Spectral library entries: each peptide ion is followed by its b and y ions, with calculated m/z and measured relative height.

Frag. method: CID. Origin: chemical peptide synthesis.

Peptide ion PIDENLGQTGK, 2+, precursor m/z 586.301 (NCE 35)
204.134	3	y2
211.144	10	b2
305.182	10	y3
326.171	12	b3
359.198	1	y7^2+
433.241	3	y4
455.214	9	b4
481.233	1	y9^2+
490.262	28	y5
537.775	6	y10^2+
569.257	17	b5
603.346	11	y6
682.341	9	b6
717.389	17	y7
739.362	2	b7
846.432	15	y8
867.421	3	b8
961.458	100	y9
968.468	2	b9
1025.490	2	b10
1074.543	11	y10

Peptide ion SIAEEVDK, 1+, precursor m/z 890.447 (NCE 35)
262.140	5	y2
272.160	5	b3
361.208	42	y3
401.203	18	b4
490.251	51	y4
530.246	46	b5
619.293	34	y5
629.314	42	b6
690.330	100	y6
744.341	83	b7
803.415	5	y7

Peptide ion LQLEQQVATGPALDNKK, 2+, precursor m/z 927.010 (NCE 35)
355.234	4	b3
389.251	18	y3
421.740	1	y8^2+
484.277	6	b4
504.278	15	y4
612.335	7	b5
617.362	11	y5
621.346	1	y12^2+
685.375	6	y13^2+
688.399	2	y6
740.394	12	b6
749.897	12	y14^2+
785.452	30	y7
806.439	22	y15^2+
839.462	19	b7
842.473	68	y8
853.957	3	b16^2+
870.468	5	y16^2+
910.499	16	b8
943.521	52	y9
1011.547	12	b9
1014.558	100	y10
1068.568	6	b10
1113.626	42	y11
1236.658	4	b12
1241.685	16	y12
1349.742	6	b13
1369.743	14	y13
1464.769	9	b14
1498.786	8	y14
1578.812	2	b15
1611.870	8	y15

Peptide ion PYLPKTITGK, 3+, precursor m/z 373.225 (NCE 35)
147.113	10	y1
204.134	8	y2
260.160	32	y5^2+
261.123	68	b2
300.181	73	b5^2+
305.182	74	y3
324.208	11	y6^2+
350.705	18	b6^2+
372.734	2	y7^2+
374.207	2	b3
407.247	6	b7^2+
418.266	60	y4
429.276	66	y8^2+
471.260	37	b4
486.282	6	b9^2+
510.808	100	y9^2+
519.314	76	y5
599.355	58	b5
647.409	5	y6
744.461	13	y7

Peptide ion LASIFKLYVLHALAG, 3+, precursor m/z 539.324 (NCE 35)
185.128	6	b2
272.160	2	b3
340.708	1	y7^2+
422.240	3	y8^2+
468.257	3	y5
468.781	4	b8^2+
478.782	3	y9^2+
518.315	13	b9^2+
581.341	4	y6
616.364	13	y11^2+
643.387	2	b11^2+
672.906	6	y12^2+
678.906	12	b12^2+
680.409	9	y7
716.422	100	y13^2+
735.448	56	b13^2+
751.940	11	y14^2+
770.966	49	b14^2+
773.492	3	b7
843.472	2	y8

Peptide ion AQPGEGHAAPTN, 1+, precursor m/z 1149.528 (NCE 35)
610.294	2	y6
667.316	5	y7
677.300	6	b7
748.337	35	b8
796.358	1	y8
819.374	97	b9
853.380	2	y9
916.427	2	b10
950.433	100	y10
1017.475	2	b11

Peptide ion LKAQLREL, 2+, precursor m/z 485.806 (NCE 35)
242.186	16	b2
313.223	6	b3
355.737	3	b6^2+
417.246	7	y3
420.259	8	b7^2+
429.264	54	y7^2+
441.282	2	b4
530.330	11	y4
554.366	2	b5
658.388	18	y5
710.467	3	b6
729.425	100	y6
857.520	1	y7

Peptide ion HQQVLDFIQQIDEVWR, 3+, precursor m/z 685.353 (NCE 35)
361.198	42	y2
434.719	6	b7^2+
460.267	15	y3
473.243	7	y7^2+
491.261	19	b8^2+
493.252	4	b4
537.272	16	y8^2+
555.291	20	b9^2+
589.309	12	y4
593.814	7	y9^2+
606.336	7	b5
619.320	43	b10^2+
667.349	53	y10^2+
675.862	100	b11^2+
704.336	74	y5
721.363	8	b6
724.862	2	y11^2+
733.375	8	b12^2+
797.897	25	b13^2+
817.420	26	y6
830.938	2	y13^2+
847.431	88	b14^2+
868.431	20	b7
940.471	33	b15^2+
945.479	19	y7
981.515	19	b8
1073.537	9	y8
1109.574	8	b9

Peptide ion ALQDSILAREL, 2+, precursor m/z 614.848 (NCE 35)
185.128	4	b2
261.145	8	y2
301.187	2	y5^2+
313.187	2	b3
357.729	7	y6^2+
401.245	2	y7^2+
417.246	57	y3
428.214	83	b4
458.759	4	y8^2+
484.780	27	b9^2+
488.283	63	y4
515.246	74	b5
522.788	57	y9^2+
549.301	100	b10^2+
579.330	14	y10^2+
601.367	50	y5
628.330	12	b6
714.451	12	y6
741.414	27	b7
801.483	7	y7
812.451	39	b8
916.510	15	y8
968.552	77	b9
1044.568	6	y9
1097.595	9	b10

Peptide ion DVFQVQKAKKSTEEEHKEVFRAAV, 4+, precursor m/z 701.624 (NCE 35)
215.103	2	b2
362.171	2	b3
396.224	2	y7^2+
416.262	2	y4
458.748	1	b8^2+
460.272	7	y8^2+
490.230	2	b4
497.272	2	b13^3+
522.795	1	b9^2+
528.801	11	y9^2+
540.286	1	b14^3+
544.606	1	y14^3+
563.330	6	y5
583.300	3	b15^3+
586.843	5	b10^2+
587.304	10	y15^3+
589.298	3	b5
593.322	7	y10^2+
628.987	4	b16^3+
630.002	6	y16^3+
630.359	4	b11^2+
653.681	5	y17^3+
657.844	7	y11^2+
662.398	16	y6
671.685	22	b17^3+
680.883	5	b12^2+
714.699	6	b18^3+
722.365	2	y12^2+
739.066	6	y19^3+
745.404	3	b13^2+
747.722	4	b19^3+
772.089	25	y20^3+
772.889	17	y13^2+
791.441	25	y7
796.745	2	b20^3+
809.925	11	b14^2+
814.775	26	y21^3+
816.405	27	y14^2+
845.452	1	b7
848.778	1	b21^3+
863.798	100	y22^3+
872.457	4	b22^3+
874.447	16	b15^2+
880.452	17	y15^2+
896.820	3	y23^3+
916.489	5	b8
919.536	7	y8
942.976	10	b16^2+
944.500	6	y16^2+
980.018	4	y17^2+
1044.066	1	y18^2+
1044.584	5	b9
1056.595	1	y9
1157.629	1	y20^2+

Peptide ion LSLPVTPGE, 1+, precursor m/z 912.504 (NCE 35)
302.135	11	y3
403.182	14	y4
411.260	6	b4
510.329	4	b5
599.304	100	y6
611.376	54	b6
708.429	4	b7
712.388	24	y7
765.451	9	b8
799.420	2	y8

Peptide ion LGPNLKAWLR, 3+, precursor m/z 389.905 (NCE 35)
171.113	13	b2
273.163	3	y4^2+
288.203	3	y2
312.197	1	b6^2+
337.211	3	y5^2+
450.774	4	y7^2+
474.282	3	y3
499.301	100	y8^2+
527.811	96	y9^2+
545.319	6	y4

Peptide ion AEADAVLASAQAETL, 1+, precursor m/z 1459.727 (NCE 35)
557.257	4	b6
561.288	1	y5
632.325	1	y6
670.341	12	b7
719.357	6	y7
741.378	27	b8
790.394	10	y8
828.410	17	b9
899.447	21	b10
903.478	17	y9
1002.547	3	y10
1027.505	46	b11
1073.584	3	y11
1098.543	87	b12
1188.611	1	y12
1227.585	91	b13
1259.648	4	y13
1328.633	100	b14